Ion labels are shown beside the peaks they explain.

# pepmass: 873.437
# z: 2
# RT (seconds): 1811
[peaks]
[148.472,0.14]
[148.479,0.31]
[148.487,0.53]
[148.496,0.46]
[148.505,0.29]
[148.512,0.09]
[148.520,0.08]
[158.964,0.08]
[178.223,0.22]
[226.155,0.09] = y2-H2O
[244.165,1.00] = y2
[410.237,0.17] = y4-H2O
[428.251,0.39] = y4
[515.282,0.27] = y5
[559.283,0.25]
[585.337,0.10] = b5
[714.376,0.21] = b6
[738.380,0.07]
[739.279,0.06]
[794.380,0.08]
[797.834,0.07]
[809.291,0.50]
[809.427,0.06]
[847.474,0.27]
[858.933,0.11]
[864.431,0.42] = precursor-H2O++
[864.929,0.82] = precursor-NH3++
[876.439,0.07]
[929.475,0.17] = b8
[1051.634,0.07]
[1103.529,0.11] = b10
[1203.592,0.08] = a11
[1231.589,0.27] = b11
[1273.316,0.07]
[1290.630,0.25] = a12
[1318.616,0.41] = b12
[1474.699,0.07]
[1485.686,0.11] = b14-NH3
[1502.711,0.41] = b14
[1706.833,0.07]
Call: RETVVESQSSQSPSPK (fairly confident, 90%)
Modified residues: none
Calculated monoisotopic mass: 1744.8592 Da
Share of listed intensity explained: 57%
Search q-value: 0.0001
From protein: MKIAA3013 protein (Scaf11, Q6ZPE9)
Location: 873-888
Species: Mus musculus
Order taken from the database: R1-V5, S7-Q8, P13-S14, P15-K16

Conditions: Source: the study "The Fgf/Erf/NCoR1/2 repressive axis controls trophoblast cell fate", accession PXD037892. The material is from Mus musculus. Anti-FLAG M2 co-immunoprecipitation from nuclear extracts of Tbl1x-3xFlag trophoblast stem cells; on-bead trypsin/LysC digestion; nano RSLC coupled to Orbitrap Fusion Lumos or Q Exactive HF. Sample details: strain: TSGFP trophoblast stem cell line; material: trophoblast stem cells; genotype: Tbl1x-3xFlag overexpression; treatment: PD0325901; dose: 3 µM; extract: anti-FLAG co-immunoprecipitation of nuclear extract, on-bead digest; method: Orbitrap Fusion Lumos. Peptides were generated by digestion with trypsin. Precursor fragmentation: HCD.